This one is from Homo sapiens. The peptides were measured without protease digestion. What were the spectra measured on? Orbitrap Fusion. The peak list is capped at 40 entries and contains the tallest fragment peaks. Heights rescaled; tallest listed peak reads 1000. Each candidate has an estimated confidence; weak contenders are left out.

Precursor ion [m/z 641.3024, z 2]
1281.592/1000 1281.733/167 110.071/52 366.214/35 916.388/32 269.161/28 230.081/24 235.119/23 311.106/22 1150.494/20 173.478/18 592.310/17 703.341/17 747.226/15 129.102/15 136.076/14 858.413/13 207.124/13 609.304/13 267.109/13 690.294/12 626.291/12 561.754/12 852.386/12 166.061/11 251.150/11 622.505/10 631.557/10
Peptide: YM(+15.99)IHEPEPHI - 99%
Calculated monoisotopic mass: 1280.5860 Da
Mass error: +3.3 ppm
Intensity explained: 80%
Cleavages seen: 6 of 9
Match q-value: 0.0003
Residues the ladder does not order: Y1-M2, H4-E5, P6-E7
Ion assignments: {"110.071": "immonium H", "136.076": "immonium Y", "251.150": "y2-H2O", "269.161": "y2", "311.106": "b2", "366.214": "y3", "592.310": "y5", "609.304": "p-CH4SO++", "626.291": "b5-CH4SO", "690.294": "b5", "703.341": "y6-H2O", "852.386": "b7-CH4SO", "858.413": "y7", "916.388": "b7", "1150.494": "b9", "1281.592": "p"}